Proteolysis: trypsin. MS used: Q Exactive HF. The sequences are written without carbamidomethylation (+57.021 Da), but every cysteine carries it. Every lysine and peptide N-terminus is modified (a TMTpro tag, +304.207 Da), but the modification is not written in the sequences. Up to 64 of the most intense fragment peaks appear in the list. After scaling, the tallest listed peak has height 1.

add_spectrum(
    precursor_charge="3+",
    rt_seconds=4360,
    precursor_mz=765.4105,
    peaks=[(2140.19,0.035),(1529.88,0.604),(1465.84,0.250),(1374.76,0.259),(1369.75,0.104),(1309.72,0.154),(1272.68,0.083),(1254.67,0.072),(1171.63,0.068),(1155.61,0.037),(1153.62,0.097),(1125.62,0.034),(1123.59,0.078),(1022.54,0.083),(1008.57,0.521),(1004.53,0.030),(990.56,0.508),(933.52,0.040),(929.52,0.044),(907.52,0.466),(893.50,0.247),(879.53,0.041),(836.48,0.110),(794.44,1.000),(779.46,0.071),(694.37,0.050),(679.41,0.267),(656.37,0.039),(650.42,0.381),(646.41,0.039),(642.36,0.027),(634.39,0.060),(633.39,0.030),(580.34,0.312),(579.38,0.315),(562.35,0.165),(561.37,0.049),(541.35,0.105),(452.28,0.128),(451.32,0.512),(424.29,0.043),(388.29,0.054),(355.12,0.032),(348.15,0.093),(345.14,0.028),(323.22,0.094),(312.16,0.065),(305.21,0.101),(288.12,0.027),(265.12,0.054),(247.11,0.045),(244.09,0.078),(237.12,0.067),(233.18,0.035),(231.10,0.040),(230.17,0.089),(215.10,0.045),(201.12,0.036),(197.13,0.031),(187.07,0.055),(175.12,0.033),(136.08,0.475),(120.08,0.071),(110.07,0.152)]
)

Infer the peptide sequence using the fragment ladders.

Precursor m/z 765.4105 at 3+ works out to 2293.210 Da neutral mass.

y series read C-terminus first; origin at water plus a proton (19.018):
y1 451.32: +432.30 = K(+304.21)
y2 579.38: +128.06 = Q
y3 650.42: +71.04 = A
y4 779.46: +129.04 = E
y5 836.48: +57.02 = G
y6 893.50: +57.02 = G
y7 1022.54: +129.04 = E
y8 1123.59: +101.05 = T
MH+ minus the last y ion: 1170.63 = a gap that this step does not resolve

b ladder (N-terminus first), start = proton (1.007):
b1 452.28: +451.27 = F with the terminal +304.21
b2 580.34: +128.06 = Q
b3 679.41: +99.07 = V
b4 794.44: +115.03 = D
b5 907.52: +113.08 = L/I
b6 1008.57: +101.05 = T
b7 1171.63: +163.06 = Y
b8 1272.68: +101.05 = T

Match: FQVDITYTEGGEAQK, calculated mass 2293.209 Da. The masses do not tell L from I, so that choice is not read from the ladders.

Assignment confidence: confident
Ion assignments:
ion	m/z
b4	794.44
b6	1008.57
y1	451.32
b6-H2O	990.56
immonium Y	136.08
b5	907.52
y3	650.42
y2	579.38
b2	580.34
b3	679.41
y6	893.50
y2-NH3	562.35
b1	452.28
y5	836.48
tag ion	305.21
b7-H2O	1153.62
b8	1272.68
y7	1022.54
internal EGG	244.09
y8	1123.59
b8-H2O	1254.67
immonium F	120.08
y4	779.46
b7	1171.63
internal TY-CO	237.12
internal EG	187.07
internal TY	265.12
y2-H2O	561.37
internal TY-H2O	247.11
internal VD	215.10
a1	424.29
a5	879.53
internal TE	231.10
y7-H2O	1004.53
y3-NH3	633.39
internal TEGG	345.14
internal TEG	288.12